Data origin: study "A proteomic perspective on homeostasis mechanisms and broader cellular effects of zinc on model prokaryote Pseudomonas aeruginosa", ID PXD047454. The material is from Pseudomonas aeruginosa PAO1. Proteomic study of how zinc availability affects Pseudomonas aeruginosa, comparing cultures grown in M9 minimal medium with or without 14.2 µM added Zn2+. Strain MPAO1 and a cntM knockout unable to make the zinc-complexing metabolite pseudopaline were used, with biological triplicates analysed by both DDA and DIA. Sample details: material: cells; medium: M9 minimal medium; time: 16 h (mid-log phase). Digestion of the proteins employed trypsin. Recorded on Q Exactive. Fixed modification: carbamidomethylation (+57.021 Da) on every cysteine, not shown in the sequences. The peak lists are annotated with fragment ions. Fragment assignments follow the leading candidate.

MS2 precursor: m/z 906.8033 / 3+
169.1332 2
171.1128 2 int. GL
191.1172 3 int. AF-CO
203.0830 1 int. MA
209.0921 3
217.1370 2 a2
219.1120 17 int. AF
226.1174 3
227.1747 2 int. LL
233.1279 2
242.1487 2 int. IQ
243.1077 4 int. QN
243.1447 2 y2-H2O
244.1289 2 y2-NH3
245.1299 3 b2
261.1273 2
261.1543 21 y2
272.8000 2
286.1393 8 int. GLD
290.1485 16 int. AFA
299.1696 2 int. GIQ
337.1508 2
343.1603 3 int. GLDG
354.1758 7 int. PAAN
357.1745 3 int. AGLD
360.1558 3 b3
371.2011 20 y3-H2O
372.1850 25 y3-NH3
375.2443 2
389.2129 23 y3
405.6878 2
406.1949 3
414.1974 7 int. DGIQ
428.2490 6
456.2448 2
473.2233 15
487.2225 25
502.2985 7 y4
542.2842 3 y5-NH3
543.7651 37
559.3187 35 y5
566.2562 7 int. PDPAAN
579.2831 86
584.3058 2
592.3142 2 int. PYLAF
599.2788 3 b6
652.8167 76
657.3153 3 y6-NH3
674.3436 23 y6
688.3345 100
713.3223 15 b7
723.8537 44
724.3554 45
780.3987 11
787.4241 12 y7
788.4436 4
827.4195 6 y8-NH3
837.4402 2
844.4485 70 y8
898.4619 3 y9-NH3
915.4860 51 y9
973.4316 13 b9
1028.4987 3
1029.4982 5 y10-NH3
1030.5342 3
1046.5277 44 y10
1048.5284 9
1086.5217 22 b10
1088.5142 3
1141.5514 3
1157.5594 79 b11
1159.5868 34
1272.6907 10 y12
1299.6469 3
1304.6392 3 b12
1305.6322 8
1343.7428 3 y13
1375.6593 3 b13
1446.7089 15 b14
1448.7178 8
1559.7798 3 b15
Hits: {"FPDPAANPYLAFAALLMAGLDGIQNK": 0.85, "PFDPAANPYLAFAALLMAGLDGIQNK": 0.15}
Modified residues: none
Molecular formula: C126H192N30O35S
Share of listed intensity explained: 53%
Cleavages seen: 20 of 25
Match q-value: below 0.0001
Protein match: Glutamine synthetase (glnA, Q9HU65)
Residues the ladder does not order: F1-P2, P4-A6, P8-Y9, N25-K26